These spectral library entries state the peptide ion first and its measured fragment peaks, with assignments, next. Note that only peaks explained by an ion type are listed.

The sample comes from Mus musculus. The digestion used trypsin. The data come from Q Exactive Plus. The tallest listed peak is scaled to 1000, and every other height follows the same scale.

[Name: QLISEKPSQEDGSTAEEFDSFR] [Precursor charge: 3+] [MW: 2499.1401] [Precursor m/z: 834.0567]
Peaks
#1 175.119;234 <y1>
#2 214.154;725 <a2>
#3 224.139;261 <b2-18>
#4 242.150;500 <b2>
#5 409.218;750 <y3>
#6 671.312;495 <y5>
#7 800.356;705 <y6>
#8 929.399;1000 <y7>
#9 1000.445;761 <y8>
#10 1101.484;269 <y9>
#11 1245.535;605 <y11>
#12 1360.577;156 <y12>
//
Estimated confidence: 99%

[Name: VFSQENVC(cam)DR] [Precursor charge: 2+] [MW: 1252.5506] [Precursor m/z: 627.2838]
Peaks
#1 101.071;122 <imm(Q)>
#2 120.081;1000 <imm(F)>
#3 175.119;275 <y1>
#4 216.097;258 <int SQ>
#5 219.149;830 <a2>
#6 247.143;271 <b2>
#7 450.176;250 <y3>
#8 549.246;86 <y4>
#9 663.285;261 <y5>
#10 792.328;414 <y6>
#11 903.362;70 <y7-17>
#12 920.382;118 <y7>
#13 1007.419;994 <y8>
//
Estimated confidence: 99%

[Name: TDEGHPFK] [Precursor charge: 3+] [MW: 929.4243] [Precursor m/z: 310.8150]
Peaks
#1 70.066;309 <imm(P)>
#2 74.061;1000 <y1^2>
#3 84.045;494 <imm(E-18)>
#4 84.081;435 <imm(K-17)>
#5 88.040;157 <imm(D)>
#6 102.055;119 <imm(E)>
#7 110.072;498 <imm(H)>
#8 120.081;76 <imm(F)>
#9 129.102;365 <y1-18>
#10 130.086;245 <y1-17>
#11 147.113;308 <y1>
#12 167.093;95 <int GH-28>
#13 189.088;77 <a2>
#14 195.088;160 <int GH>
#15 196.121;36 <y3^2>
#16 199.071;88 <b2-18>
#17 217.082;294 <b2>
#18 217.133;174 <int PF-28>
#19 245.077;81 <int DE>
#20 245.128;132 <int PF>
#21 264.650;20 <y4^2>
#22 276.170;42 <y2-18>
#23 294.181;211 <y2>
#24 306.120;156 <int EGH-18>
#25 324.130;58 <int EGH>
#26 348.677;21 <y6-18^2>
#27 373.223;36 <y3-18>
#28 391.234;556 <y3>
#29 415.195;36 <y7^2>
#30 439.154;72 <int DEGH>
#31 510.279;41 <y4-18>
#32 585.316;133 <y5>
//
Estimated confidence: 95%

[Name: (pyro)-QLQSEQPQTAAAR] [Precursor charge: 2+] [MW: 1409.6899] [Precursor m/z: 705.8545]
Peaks
#1 101.071;154 <imm(Q)>
#2 158.092;11 <y1-17>
#3 175.119;83 <y1>
#4 189.087;14 <int SE-28>
#5 197.129;67 <a2>
#6 198.088;89 <int QS-18>
#7 199.072;63 <int SE-18>
#8 216.098;14 <int QS>
#9 217.082;67 <int SE>
#10 225.123;101 <b2>
#11 226.120;12 <int QP>
#12 240.098;17 <int EQ-18>
#13 242.150;47 <int LQ>
#14 246.156;64 <y2>
#15 258.109;13 <int EQ>
#16 317.193;105 <y3>
#17 325.186;32 <a3>
#18 327.129;39 <int QSE-18>
#19 327.164;17 <int PQT>
#20 345.141;68 <int QSE>
#21 353.182;456 <b3>
#22 388.229;78 <y4>
#23 412.216;14 <a4>
#24 422.205;171 <b4-18>
#25 440.216;79 <b4>
#26 473.199;11 <int QSEQ>
#27 489.277;87 <y5>
#28 551.246;118 <b5-18>
#29 569.259;14 <b5>
#30 617.338;17 <y6>
#31 679.299;10 <b6-18>
#32 696.385;12 <y7-18>
#33 697.369;33 <y7-17>
#34 714.390;1000 <y7>
#35 824.434;31 <y8-18>
#36 825.424;66 <y8-17>
#37 842.450;256 <y8>
#38 953.489;13 <y9-18>
#39 954.461;11 <y9-17>
#40 971.495;61 <y9>
#41 1040.512;14 <y10-18>
#42 1058.523;130 <y10>
//
Estimated confidence: 99%